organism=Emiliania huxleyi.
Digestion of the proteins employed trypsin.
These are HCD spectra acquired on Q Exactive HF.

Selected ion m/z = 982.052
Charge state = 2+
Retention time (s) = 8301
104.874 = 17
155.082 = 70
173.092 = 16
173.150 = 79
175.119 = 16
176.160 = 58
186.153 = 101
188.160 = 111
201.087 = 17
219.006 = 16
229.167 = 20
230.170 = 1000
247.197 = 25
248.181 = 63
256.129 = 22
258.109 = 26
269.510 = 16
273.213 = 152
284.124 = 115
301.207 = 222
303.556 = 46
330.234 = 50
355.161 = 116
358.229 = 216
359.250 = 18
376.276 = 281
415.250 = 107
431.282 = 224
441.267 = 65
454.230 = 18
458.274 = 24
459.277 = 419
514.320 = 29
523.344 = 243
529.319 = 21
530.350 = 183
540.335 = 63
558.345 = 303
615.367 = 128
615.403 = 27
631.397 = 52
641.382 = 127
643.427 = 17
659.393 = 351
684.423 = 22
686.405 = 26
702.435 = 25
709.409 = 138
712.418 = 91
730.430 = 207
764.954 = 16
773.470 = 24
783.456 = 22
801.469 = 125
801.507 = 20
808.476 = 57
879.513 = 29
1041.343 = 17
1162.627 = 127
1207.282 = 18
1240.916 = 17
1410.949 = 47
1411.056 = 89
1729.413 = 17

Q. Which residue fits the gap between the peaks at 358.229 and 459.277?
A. The difference is 101.048, which corresponds to threonine (T), residue mass 101.048.

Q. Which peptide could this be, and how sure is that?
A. (tmt)-AGTVTAAPGEAVGEFK(tmt)
Certainty: 99%

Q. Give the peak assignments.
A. 376.28 is y_1+ +K(tmt); 523.34 is y_2+ +F; 709.41 is y_4+ +GE; 808.48 is y_5+ +V; 879.51 is y_6+ +A; 1162.63 is y_9+ +PGE; 301.21 is b_1+ +(tmt)-A; 358.23 is b_2+ +G; 459.28 is b_3+ +T; 558.35 is b_4+ +V; 659.39 is b_5+ +T; 730.43 is b_6+ +A; 801.47 is b_7+ +A; 359.25 is y_1-NH3+; 441.27 is b_3-H2O+; 540.34 is b_4-H2O+; 641.38 is b_5-H2O+; 712.42 is b_6-H2O+; 783.46 is b_7-H2O+; 273.21 is a_1+; 330.23 is a_2+; 431.28 is a_3+; 530.35 is a_4+; 631.40 is a_5+; 702.44 is a_6+; 773.47 is a_7+; 155.08 is internal PG; 173.09 is internal TA; 201.09 is internal EA; 258.11 is internal GEA; 284.12 is internal PGE; 355.16 is internal APGE; 454.23 is internal PGEAV; 230.17 is intact tag

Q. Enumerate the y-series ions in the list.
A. y1, y2, y4, y5, y6 and y9.

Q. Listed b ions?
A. b1, b2, b3, b4, b5, b6 and b7.

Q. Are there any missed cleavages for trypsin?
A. Zero.